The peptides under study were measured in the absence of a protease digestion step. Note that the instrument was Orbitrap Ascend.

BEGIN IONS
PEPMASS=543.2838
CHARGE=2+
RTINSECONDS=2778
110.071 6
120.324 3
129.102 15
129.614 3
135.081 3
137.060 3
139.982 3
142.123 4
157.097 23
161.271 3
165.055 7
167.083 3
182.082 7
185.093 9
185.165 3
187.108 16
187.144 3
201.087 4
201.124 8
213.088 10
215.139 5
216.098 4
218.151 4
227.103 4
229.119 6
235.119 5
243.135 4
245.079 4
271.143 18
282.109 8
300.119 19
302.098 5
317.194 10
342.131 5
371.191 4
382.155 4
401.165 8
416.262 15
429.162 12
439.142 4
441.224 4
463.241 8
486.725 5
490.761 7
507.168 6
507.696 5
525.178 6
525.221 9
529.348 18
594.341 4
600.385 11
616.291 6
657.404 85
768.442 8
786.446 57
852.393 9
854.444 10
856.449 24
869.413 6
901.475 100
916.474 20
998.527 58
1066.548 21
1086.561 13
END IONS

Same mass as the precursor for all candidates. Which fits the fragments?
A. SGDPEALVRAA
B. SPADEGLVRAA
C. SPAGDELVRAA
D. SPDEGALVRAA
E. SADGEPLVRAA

Answer: D
In terms of matched b and y ions, the counts are 6 for A, 7 for B, 7 for C, 12 for D and 5 for E.

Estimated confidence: 99%
Peak annotations: 157.10 a2 | 167.08 b2-18 | 185.09 b2 | 213.09 internal PD | 245.08 internal DE | 282.11 b3-18 | 300.12 b3 | 302.10 internal DEG | 317.19 y3 | 342.13 internal PDE | 371.19 internal EGAL | 401.17 a4 | 416.26 y4 | 429.16 b4 | 463.24 b9^2 | 490.76 y10-18^2 | 529.35 y5 | 600.39 y6 | 657.40 y7 | 768.44 y8-18 | 786.45 y8 | 901.48 y9 | 998.53 y10